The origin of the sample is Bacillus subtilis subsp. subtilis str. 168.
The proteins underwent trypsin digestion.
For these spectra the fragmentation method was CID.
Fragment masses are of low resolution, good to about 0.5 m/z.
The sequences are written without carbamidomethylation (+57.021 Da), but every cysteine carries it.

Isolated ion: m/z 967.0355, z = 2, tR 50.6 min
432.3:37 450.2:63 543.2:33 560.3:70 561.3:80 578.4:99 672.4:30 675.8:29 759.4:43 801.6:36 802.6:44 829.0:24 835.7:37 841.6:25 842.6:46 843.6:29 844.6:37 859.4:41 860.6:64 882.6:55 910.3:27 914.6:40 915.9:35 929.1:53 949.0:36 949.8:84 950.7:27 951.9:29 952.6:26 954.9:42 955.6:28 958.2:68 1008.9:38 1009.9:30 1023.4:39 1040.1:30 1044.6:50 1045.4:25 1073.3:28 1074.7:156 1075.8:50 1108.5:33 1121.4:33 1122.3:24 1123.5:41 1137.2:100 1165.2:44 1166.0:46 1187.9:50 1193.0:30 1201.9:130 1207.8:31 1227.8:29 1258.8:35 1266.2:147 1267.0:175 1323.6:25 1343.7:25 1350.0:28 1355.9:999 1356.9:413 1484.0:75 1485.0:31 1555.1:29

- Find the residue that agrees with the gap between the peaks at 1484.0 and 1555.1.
  A difference of 71.1 is observed; it matches alanine (A), residue mass 71.0.

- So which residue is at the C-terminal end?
  Lysine, written K.

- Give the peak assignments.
  b4-H2O 432.3
b4 450.2
b5-H2O 560.3
b5-NH3 561.3
b5 578.4
y6 672.4
y7 759.4
b8-H2O 841.6
b8 859.4
y8 860.6
b9-NH3 955.6
y10 1074.7
y10 M+1 1075.8
y11 1187.9
y12 1258.8
y13 1355.9
y13 M+1 1356.9
y14 1484.0
y14 M+1 1485.0
y15 1555.1

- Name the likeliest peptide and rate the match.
  TYNAQPALLTTSIAVLEK [99%]

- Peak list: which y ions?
  y6, y7, y8, y10, y11, y12, y13, y14 and y15.

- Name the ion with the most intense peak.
  That's y13 at m/z 1355.9, in other words the last 13 residues (PALLTTSIAVLEK), charge 1+.